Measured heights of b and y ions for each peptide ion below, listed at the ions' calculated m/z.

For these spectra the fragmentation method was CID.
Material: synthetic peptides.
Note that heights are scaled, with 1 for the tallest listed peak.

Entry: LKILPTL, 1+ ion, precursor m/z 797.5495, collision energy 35
(233.150 0.01) = y2
(242.186 0.03) = b2
(330.202 0.30) = y3
(355.270 0.36) = b3
(443.286 0.23) = y4
(468.354 1.00) = b4
(556.370 0.04) = y5
(565.407 0.04) = b5
(666.455 0.20) = b6
(684.465 0.08) = y6

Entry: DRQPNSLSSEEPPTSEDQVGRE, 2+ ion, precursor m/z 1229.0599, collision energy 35
(588.310 0.16) = y5
(703.337 0.04) = y6
(919.412 0.01) = y8
(985.470 0.01) = b9
(999.438 0.03) = b18^2
(1020.459 0.02) = y9
(1114.512 0.10) = b10
(1117.512 0.02) = y10
(1155.533 0.07) = b21^2
(1171.546 1.00) = y21^2
(1214.565 0.29) = y11
(1243.555 0.24) = b11
(1343.607 0.05) = y12
(1559.682 0.01) = y14
(1646.714 0.02) = y15
(1754.783 0.07) = b16
(1869.810 0.16) = b17

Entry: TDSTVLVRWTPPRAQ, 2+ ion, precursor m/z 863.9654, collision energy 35
(568.320 0.07) = y5
(661.888 0.01) = y11^2
(669.368 0.03) = y6
(755.928 1.00) = y13^2
(790.931 0.07) = b14^2
(855.447 0.10) = y7
(1159.611 0.06) = b10

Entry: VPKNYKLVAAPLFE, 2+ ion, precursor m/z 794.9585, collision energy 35
(295.129 0.16) = y2
(325.223 0.05) = b3
(439.266 0.05) = b4
(505.266 0.74) = y4
(542.829 0.45) = b10^2
(576.303 0.29) = y5
(591.356 0.11) = b11^2
(602.330 0.08) = b5
(647.340 0.34) = y6
(696.898 0.47) = y12^2
(721.432 0.71) = b13^2
(730.425 0.61) = b6
(745.424 0.29) = y13^2
(746.408 0.11) = y7
(843.509 0.11) = b7
(859.492 0.05) = y8
(942.577 0.34) = b8
(987.587 0.05) = y9
(1013.614 0.29) = b9
(1084.651 1.00) = b10
(1150.651 0.05) = y10
(1181.704 0.03) = b11
(1264.694 0.11) = y11
(1294.788 0.08) = b12
(1392.789 0.03) = y12

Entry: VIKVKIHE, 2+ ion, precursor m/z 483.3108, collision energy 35
(148.060 0.02) = y1
(213.160 0.11) = b2
(285.119 0.08) = y2
(341.255 0.04) = b3
(377.235 1.00) = y6^2
(398.203 0.09) = y3
(409.784 0.52) = b7^2
(433.777 0.26) = y7^2
(440.323 0.13) = b4
(526.298 0.19) = y4
(568.418 0.03) = b5
(625.367 0.41) = y5
(681.502 0.06) = b6
(753.462 0.59) = y6
(818.561 0.05) = b7
(866.546 0.01) = y7

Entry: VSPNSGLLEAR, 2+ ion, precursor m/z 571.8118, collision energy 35
(246.156 0.01) = y2
(375.199 0.01) = y3
(398.203 0.03) = b4
(478.762 1.00) = y9^2
(488.283 0.02) = y4
(522.278 0.05) = y10^2
(658.388 0.02) = y6
(745.420 0.02) = y7
(956.516 0.05) = y9

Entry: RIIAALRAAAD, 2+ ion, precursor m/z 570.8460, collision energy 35
(205.082 0.04) = y2
(270.192 0.02) = b2
(319.721 0.03) = b6^2
(344.193 0.01) = y7^2
(347.156 0.02) = y4
(383.277 0.04) = b3
(397.772 0.41) = b7^2
(433.290 0.09) = b8^2
(454.314 0.16) = b4
(468.809 0.32) = b9^2
(492.795 0.03) = y10^2
(503.257 0.04) = y5
(504.327 1.00) = b10^2
(525.351 0.23) = b5
(616.341 0.05) = y6
(638.435 0.17) = b6
(687.378 0.09) = y7
(758.416 0.16) = y8
(871.500 0.33) = y9
(984.584 0.42) = y10
(1007.647 0.01) = b10

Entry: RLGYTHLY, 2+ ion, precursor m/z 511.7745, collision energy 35
(182.081 0.14) = y1
(270.192 0.01) = b2
(295.165 0.13) = y2
(296.166 0.02) = b5^2
(364.696 1.00) = b6^2
(421.238 0.93) = b7^2
(432.224 0.03) = y3
(433.724 0.06) = y7^2
(490.277 0.04) = b4
(533.272 0.01) = y4
(591.325 0.11) = b5
(728.384 0.52) = b6
(753.357 0.02) = y6
(841.468 0.29) = b7
(866.441 0.03) = y7

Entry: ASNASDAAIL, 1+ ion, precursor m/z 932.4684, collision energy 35
(546.215 0.03) = b6
(617.253 0.05) = b7
(688.290 0.34) = b8
(801.374 1.00) = b9

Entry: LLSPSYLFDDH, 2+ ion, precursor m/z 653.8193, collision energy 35
(227.175 0.20) = b2
(271.104 0.03) = y2
(314.207 0.22) = b3
(386.131 0.04) = y3
(411.260 0.01) = b4
(448.693 0.02) = y7^2
(497.219 0.19) = y8^2
(498.292 0.13) = b5
(533.199 0.15) = y4
(540.735 0.95) = y9^2
(597.277 0.10) = y10^2
(646.283 0.09) = y5
(661.356 0.02) = b6
(774.440 0.06) = b7
(809.346 0.07) = y6
(896.378 0.06) = y7
(921.508 0.04) = b8
(993.431 0.78) = y8
(1036.535 0.03) = b9
(1080.463 1.00) = y9
(1193.547 0.02) = y10